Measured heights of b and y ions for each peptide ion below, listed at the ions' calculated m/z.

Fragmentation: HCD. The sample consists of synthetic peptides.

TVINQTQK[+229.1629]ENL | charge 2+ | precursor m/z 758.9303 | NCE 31
201.123(100) b2
246.145(8) y2
314.207(16) b3
428.250(12) b4
556.309(16) b5
602.330(12) y8 2+
658.872(12) y9 2+
732.445(36) y4
860.504(44) y5
961.552(88) y6
1089.610(28) y7
1203.653(56) y8
1316.737(16) y9

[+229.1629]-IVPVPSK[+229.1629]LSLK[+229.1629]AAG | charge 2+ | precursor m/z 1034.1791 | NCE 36
343.254(100) b1
442.323(98) b2
539.375(7) b3
575.371(10) y4
638.444(24) b4
646.939(1) b8 2+
688.456(6) y5
690.455(2) b9 2+
715.461(36) y10 2+
746.997(1) b10 2+
775.488(8) y6
813.521(34) y12 2+
863.056(15) y13 2+
888.572(6) y7
925.626(13) b11 2+
961.144(11) b12 2+
996.663(6) b13 2+
1179.786(1) b7
1245.829(2) y8
1292.871(1) b8
1332.861(2) y9
1429.914(32) y10
1528.983(2) y11
1626.035(27) y12
1725.104(5) y13

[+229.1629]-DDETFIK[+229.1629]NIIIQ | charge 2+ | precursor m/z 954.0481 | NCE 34
147.076(12) y1
260.160(8) y2
345.197(16) b1
460.224(32) b2
589.267(12) b3
654.366(23) b7 2+
690.314(10) b4
711.387(100) b8 2+
767.930(92) b9 2+
824.472(69) b10 2+
837.383(15) b5
881.014(23) b11 2+
950.467(12) b6
957.629(5) y6
1070.714(2) y7
1307.725(1) b7
1421.768(3) b8
1447.872(1) y10
1534.852(1) b9

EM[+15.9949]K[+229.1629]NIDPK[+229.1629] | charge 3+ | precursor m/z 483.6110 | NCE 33
237.168(15) y2 2+
277.085(2) b2
294.681(2) y3 2+
317.675(2) b3 2+
374.697(5) b4 2+
376.276(14) y1
408.245(3) y5 2+
431.239(2) b5 2+
473.328(100) y2
488.752(1) b6 2+
586.874(6) y6 2+
588.355(22) y3
634.343(2) b3
701.440(3) y4
748.386(2) b4
815.482(1) y5

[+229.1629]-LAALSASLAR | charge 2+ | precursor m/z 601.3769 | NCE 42
175.119(100) y1
246.156(11) y2
343.254(51) b1
359.240(6) y3
414.291(52) b2
446.272(8) y4
485.328(67) b3
517.309(10) y5
598.413(54) b4
604.341(18) y6
685.445(45) b5
717.425(15) y7
756.482(30) b6
788.462(24) y8
843.514(44) b7
859.500(59) y9
956.598(3) b8

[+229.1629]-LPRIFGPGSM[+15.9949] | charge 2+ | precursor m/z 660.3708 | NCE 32
166.053(12) y1
253.085(10) y2
310.107(2) y3
343.254(100) b1
407.159(32) y4
428.784(9) b5 2+
440.307(2) b2
457.295(18) b6 2+
464.181(23) y5
505.821(8) b7 2+
534.332(11) b8 2+
577.848(52) b9 2+
596.408(9) b3
611.249(6) y6
709.492(5) b4
856.561(10) b5
977.487(58) y9
1067.656(6) b8
1154.688(5) b9

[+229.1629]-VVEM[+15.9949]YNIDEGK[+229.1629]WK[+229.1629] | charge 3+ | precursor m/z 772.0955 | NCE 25
329.239(23) b1
376.276(12) y1
428.307(12) b2
460.310(2) y3 2+
488.821(36) y4 2+
553.342(100) y5 2+
557.350(12) b3
562.355(10) y2
610.856(8) y6 2+
667.398(6) y7 2+
704.385(5) b4
724.419(5) y8 2+
805.951(6) y9 2+
867.448(3) b5
876.966(15) b11 2+
879.468(10) y10 2+
943.990(13) y11 2+
970.005(11) b12 2+
976.634(5) y4
981.491(5) b6
993.524(32) y12 2+
1094.575(4) b7
1105.677(3) y5
1209.602(31) b8
1220.704(7) y6
1338.645(10) b9